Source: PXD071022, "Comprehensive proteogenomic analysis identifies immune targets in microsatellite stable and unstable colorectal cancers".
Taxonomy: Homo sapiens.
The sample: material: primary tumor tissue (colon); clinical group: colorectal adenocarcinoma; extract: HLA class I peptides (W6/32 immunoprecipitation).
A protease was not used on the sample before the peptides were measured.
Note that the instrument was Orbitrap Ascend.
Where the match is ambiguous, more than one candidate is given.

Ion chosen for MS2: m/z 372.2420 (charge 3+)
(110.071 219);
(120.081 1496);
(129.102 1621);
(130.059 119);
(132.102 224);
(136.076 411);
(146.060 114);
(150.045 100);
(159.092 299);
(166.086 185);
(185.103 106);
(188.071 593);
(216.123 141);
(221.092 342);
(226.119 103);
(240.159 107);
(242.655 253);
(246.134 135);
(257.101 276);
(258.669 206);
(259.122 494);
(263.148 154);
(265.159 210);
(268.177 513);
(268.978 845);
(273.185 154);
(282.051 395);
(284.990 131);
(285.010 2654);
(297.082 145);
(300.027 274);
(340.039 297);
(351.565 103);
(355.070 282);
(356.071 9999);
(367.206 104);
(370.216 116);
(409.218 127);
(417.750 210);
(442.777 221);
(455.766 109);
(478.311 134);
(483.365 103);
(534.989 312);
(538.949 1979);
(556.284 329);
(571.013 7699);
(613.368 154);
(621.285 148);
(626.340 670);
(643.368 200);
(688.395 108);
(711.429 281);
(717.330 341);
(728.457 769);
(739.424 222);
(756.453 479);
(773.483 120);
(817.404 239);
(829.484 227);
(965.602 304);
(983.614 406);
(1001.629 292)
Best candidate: KRFPNIKVI - probable
Modified residues: none; Elemental formula: C53H91N15O11; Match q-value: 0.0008; From protein: Pyridine nucleotide-disulfide oxidoreductase domain-containing protein 1 (PYROXD1, Q8WU10); Location: 75-83
Annotation:
m/z 132.102: y1
m/z 643.368: b5
m/z 756.453: b6
m/z 442.777: b7²⁺
m/z 983.614: b8
m/z 268.177: b2-NH3
m/z 626.340: b5-NH3
m/z 739.424: b6-NH3
m/z 370.216: b6-NH3²⁺
m/z 965.602: b8-H2O
m/z 728.457: a6
m/z 120.081: Imm-F